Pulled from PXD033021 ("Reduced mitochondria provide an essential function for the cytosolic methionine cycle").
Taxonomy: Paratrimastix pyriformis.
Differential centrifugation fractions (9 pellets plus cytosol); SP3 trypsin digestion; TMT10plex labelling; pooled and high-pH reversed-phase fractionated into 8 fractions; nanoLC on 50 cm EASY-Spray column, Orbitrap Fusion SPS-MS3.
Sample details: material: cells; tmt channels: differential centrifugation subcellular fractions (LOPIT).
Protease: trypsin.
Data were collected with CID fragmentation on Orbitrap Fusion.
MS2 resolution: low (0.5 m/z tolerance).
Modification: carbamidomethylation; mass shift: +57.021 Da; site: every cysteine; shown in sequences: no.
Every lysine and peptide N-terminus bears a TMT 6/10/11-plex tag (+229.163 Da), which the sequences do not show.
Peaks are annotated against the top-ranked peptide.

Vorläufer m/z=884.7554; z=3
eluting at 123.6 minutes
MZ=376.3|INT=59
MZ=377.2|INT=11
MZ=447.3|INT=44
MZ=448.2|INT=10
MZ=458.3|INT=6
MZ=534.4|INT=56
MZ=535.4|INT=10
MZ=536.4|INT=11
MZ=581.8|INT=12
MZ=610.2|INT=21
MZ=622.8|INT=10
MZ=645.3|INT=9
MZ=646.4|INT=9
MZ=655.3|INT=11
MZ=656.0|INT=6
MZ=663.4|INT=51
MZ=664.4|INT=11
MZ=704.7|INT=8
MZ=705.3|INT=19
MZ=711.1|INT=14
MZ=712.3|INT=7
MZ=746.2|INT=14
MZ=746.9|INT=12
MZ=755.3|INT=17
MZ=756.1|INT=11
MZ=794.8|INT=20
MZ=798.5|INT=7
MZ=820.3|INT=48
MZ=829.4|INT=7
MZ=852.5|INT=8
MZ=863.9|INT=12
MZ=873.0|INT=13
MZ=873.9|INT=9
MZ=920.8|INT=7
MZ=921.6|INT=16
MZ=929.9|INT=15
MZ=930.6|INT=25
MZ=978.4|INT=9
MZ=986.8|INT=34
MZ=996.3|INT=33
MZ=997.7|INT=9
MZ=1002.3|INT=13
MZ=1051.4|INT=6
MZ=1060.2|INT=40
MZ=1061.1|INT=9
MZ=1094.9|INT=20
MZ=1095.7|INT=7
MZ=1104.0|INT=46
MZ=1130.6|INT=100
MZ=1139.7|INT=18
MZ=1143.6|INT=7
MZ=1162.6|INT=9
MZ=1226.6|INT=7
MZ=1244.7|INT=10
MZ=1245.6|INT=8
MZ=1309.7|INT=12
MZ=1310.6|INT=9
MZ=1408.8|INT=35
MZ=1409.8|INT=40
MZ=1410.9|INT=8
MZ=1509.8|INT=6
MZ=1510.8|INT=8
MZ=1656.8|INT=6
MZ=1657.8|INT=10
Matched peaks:
376.3 → y1
447.3 → y2
534.4 → y3
663.4 → y4
996.3 → y7
1143.6 → y8
1244.7 → y9
622.8 → y9 2+
458.3 → b2
1002.3 → b7
581.8 → b8 2+
1309.7 → b9
655.3 → b9 2+
1408.8 → b10
705.3 → b10 2+
1509.8 → b11
755.3 → b11 2+
1656.8 → b12
829.4 → b12 2+
929.9 → b14 2+
1060.2 → b16 2+
978.4 → y7-H2O
1226.6 → y9-H2O
820.3 → b12-H2O 2+
986.8 → b15-H2O 2+
746.2 → y11 2+ or b11-H2O 2+
1162.6 → b8 or y18 2+
377.2 → y1 isotope
448.2 → y2 isotope
535.4 → y3 isotope
664.4 → y4 isotope
1245.6 → y9 isotope
1310.6 → b9 isotope
Call: VEMGNNQCFVTFDSMESAK [secure, 99%]
Modified residues: only the fixed ones; Elemental formula: C107[13C]8H180N26[15N]2O37S3; Explained intensity: 56%; Bonds covered: 12 of 18; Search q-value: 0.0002; Protein match: Nitric oxide reductase (PAPYR_1392, A0ABQ8USU3); Species: Paratrimastix pyriformis; Precursor neutral mass: 2651.244 Da; Residues whose order the peaks leave open: V1-E2, M3-Q7, D13-S14